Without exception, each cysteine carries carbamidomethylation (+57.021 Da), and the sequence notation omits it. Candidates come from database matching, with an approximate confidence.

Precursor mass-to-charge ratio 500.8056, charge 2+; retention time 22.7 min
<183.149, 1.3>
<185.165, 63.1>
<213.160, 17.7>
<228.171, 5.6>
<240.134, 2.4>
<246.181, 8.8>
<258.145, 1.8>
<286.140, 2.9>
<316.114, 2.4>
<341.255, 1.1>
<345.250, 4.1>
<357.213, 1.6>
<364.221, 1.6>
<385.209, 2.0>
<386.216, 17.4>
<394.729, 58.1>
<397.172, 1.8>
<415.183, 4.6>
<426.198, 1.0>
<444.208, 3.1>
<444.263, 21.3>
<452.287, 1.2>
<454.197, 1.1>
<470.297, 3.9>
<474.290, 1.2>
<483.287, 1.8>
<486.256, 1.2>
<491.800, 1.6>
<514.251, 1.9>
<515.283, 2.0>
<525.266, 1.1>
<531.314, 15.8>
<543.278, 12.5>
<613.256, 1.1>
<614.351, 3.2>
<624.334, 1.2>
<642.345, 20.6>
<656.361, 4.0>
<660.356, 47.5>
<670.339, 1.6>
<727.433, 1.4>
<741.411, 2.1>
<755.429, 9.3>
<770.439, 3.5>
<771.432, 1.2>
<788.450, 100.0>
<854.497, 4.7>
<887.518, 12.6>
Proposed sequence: LVKEGEVVK
Assignment confidence: confident, 99%
Mass error: +0.2 ppm
Share of listed intensity explained: 92%
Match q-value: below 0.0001
From protein: ATP synthase subunit alpha (CTHT_0073120, G0SHR7)
Protein positions: 122-130
Order not shown by the fragments: none
Identified fragments: 185.165 a2, 213.160 b2, 228.171 y2-H2O, 240.134 internal KE-H2O, 246.181 y2, 258.145 internal KE, 286.140 internal GEV, 316.114 internal EGE, 341.255 b3, 345.250 y3, 357.213 internal VKE, 385.209 internal GEVV, 386.216 y7-NH3++, 394.729 y7++, 415.183 internal EGEV, 444.208 internal KEGE, 444.263 y8++, 452.287 b4-H2O, 470.297 b4, 474.290 y4, 491.800 prec-H2O++, 531.314 y5, 642.345 y6-H2O, 656.361 b6, 660.356 y6, 727.433 a7, 755.429 b7, 770.439 y7-H2O, 771.432 y7-NH3, 788.450 y7, 854.497 b8, 887.518 y8

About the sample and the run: The sample originates from Thermochaetoides thermophila. Sample conditions: material: purified mitochondrial complex I. Peptides were generated by digestion with trypsin. Instrument = Orbitrap Fusion Lumos; fragmentation = HCD.